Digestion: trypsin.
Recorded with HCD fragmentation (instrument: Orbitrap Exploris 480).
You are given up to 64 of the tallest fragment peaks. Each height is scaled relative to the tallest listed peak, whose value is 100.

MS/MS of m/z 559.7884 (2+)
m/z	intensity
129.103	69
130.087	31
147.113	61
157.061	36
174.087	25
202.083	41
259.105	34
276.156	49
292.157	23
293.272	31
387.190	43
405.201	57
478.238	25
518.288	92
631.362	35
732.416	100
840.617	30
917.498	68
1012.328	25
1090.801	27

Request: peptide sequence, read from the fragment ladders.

The precursor at m/z 559.7884 with charge 2+ has a neutral mass of 1117.562 Da.

The y ladder begins at 19.018 (water plus a proton) and is read from the C-terminus:
y1 147.113: +128.095 = K
y2 276.156: +129.043 = E
y3 405.201: +129.045 = E
y4 518.288: +113.087 = L/I
y5 631.362: +113.074 = L/I
y6 732.416: +101.054 = T
y8 917.498: +185.082 = a gap (could be A + N, or G + Q, in either order)
Remainder from the last y ion to MH+: 201.07 = a gap (could be N + S, in either order)

b ions in order from the N-terminus, measured from a proton (1.007):
b2 202.083: +201.076 = a gap (could be N + S, in either order)
b3 259.105: +57.022 = G

The complement of y 732.416 lies 128.06 from b 259.105: Q

What the steps support is {201.076}GQTLLEEK; they leave the rest open. I and L are not distinguished.

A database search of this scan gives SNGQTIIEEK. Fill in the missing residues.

201.076: SN, 201.075 by calculation
Total: 1117.562 Da calculated, 1117.562 Da from the precursor.

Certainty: very strong
Fragment annotation:
ion	m/z
y1	147.113
y2	276.156
y3	405.201
y4	518.288
y5	631.362
y6	732.416
y8	917.498
b2	202.083
b3	259.105
y1-H2O	129.103
y1-NH3	130.087
y3-H2O	387.190
a2	174.087